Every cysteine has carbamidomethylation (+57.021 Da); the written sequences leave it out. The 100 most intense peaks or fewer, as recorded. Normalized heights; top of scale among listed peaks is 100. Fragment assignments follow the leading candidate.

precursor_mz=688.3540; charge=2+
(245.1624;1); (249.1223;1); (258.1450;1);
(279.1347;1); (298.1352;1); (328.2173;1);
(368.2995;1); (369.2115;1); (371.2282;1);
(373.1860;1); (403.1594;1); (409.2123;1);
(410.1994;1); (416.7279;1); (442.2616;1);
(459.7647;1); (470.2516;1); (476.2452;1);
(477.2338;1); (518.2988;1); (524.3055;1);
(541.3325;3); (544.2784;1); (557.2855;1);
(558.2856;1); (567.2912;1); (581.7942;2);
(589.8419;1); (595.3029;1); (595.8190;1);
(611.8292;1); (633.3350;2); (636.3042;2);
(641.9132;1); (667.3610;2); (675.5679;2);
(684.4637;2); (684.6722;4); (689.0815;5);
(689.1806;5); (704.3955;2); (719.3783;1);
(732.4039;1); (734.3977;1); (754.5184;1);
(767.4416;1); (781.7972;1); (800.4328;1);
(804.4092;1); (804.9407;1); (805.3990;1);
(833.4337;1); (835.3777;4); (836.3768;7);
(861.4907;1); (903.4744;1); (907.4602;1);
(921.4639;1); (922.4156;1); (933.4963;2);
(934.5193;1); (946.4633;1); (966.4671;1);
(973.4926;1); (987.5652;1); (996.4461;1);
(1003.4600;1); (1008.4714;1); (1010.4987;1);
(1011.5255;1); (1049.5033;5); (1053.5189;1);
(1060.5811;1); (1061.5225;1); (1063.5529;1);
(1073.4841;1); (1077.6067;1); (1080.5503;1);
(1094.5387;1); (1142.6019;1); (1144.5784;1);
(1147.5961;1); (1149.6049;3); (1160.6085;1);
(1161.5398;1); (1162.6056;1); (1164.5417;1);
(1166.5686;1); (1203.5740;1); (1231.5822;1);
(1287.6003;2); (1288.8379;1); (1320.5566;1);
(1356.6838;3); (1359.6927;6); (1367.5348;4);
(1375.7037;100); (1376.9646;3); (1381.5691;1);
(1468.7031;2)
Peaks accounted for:
1375.7037	prec
1049.5033	y7
835.3777	y6
541.3325	b4
581.7942	y8 2+
704.3955	b5
470.2516	y3
557.2855	y4
524.3055	b4-NH3
1144.5784	y8-H2O
Sequences that fit:
  VNLK[+86.0368]YDSWHK: weak
Observed mass: 1374.693 Da

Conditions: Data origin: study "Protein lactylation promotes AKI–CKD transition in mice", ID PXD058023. Taxon: Mus musculus. Sample details: material: kidney. Protease used: trypsin. MS used: timsTOF Pro. Charge deconvolution was applied to those fragments whose charge was readable.